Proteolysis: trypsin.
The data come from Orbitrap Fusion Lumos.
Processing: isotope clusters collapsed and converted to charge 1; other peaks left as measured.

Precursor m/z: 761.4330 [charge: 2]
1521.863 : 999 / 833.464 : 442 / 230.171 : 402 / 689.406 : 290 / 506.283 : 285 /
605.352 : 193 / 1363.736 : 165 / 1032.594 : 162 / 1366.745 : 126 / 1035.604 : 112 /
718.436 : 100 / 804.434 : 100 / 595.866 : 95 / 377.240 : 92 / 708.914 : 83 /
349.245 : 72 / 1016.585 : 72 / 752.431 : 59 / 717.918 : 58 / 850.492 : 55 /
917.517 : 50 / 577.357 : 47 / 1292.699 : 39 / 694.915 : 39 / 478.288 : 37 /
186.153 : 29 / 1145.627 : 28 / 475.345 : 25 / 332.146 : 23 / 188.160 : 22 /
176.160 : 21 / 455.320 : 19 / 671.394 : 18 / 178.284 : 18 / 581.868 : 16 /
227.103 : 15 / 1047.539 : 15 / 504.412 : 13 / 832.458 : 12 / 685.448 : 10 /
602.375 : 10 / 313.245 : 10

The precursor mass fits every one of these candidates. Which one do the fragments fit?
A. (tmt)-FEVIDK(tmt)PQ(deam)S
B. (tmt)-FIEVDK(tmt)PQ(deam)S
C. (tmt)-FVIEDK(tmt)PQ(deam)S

Best fit: A

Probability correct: 0.98
Matched peaks: PQ(deam) internal (227.103); intact tag (230.171); y3 (332.146); a1 (349.245); b1 (377.240); K(tmt)P internal (455.320); a2 (478.288); b2 (506.283); a3 (577.357); b6(2+) (595.866); b3 (605.352); y4-H2O (671.394); VIDK(tmt) internal (685.448); y4 (689.406); b8(2+) (708.914); b4 (718.436); precursor-H2O(2+) (752.431); y5 (804.434); b5 (833.464); y6 (917.517); y7 (1016.585); y8 (1145.627); precursor (1521.863)